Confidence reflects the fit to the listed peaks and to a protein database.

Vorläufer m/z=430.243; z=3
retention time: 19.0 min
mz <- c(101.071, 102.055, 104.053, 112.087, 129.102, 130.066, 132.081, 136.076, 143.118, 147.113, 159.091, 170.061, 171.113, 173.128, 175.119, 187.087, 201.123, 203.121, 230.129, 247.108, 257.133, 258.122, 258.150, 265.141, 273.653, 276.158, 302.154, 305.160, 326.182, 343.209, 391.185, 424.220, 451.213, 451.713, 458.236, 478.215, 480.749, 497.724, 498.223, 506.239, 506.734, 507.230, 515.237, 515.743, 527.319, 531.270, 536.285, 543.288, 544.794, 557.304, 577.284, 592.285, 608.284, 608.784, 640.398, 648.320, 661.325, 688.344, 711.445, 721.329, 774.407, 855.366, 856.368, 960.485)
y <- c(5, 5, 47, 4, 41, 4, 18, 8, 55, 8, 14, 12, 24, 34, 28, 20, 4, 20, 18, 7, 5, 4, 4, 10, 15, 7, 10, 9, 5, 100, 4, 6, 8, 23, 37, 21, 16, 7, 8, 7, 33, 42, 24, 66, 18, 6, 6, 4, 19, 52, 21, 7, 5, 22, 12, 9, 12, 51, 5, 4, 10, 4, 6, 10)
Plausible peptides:
  SLKWLDQRDK - 90%
PTMs: none; Theoretical neutral mass: 1287.6935 Da; Cleavages seen: 6 of 9; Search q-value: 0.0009; Source protein: Sulfatase (Amuc_1033, B2UQX4); Protein positions: 198-207
Annotation:
* 101.071 = imm Q
* 112.087 = imm R-NH3
* 129.102 = y1-H2O+
* 147.113 = y1+
* 159.091 = imm W
* 173.128 = a2+
* 201.123 = b2+
* 258.150 = b4++
* 265.141 = y4-NH3++
* 273.653 = y4++
* 480.749 = y7++
* 536.285 = y8-NH3++
* 544.794 = y8++
* 661.325 = y5+
* 774.407 = y6+
* 960.485 = y7+
Looks chimeric with: GLMVDPAR, 2+, precursor 429.73. Ions: b2+ 171.113, y1+ 175.119, b3+ 302.154, y3+ 343.209, y4+ 458.236, y5+ 557.304, y6+ 688.344

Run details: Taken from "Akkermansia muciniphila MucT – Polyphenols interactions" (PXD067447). Sample species: Akkermansia muciniphila ATCC BAA-835. Experimental condition: strain: MucT (ATCC BAA-835); material: cells; medium: basal medium; treatment: vehicle control; time: 21 h. Cleavage enzyme: trypsin. The spectra come from Orbitrap Exploris 480, and fragmentation was by HCD.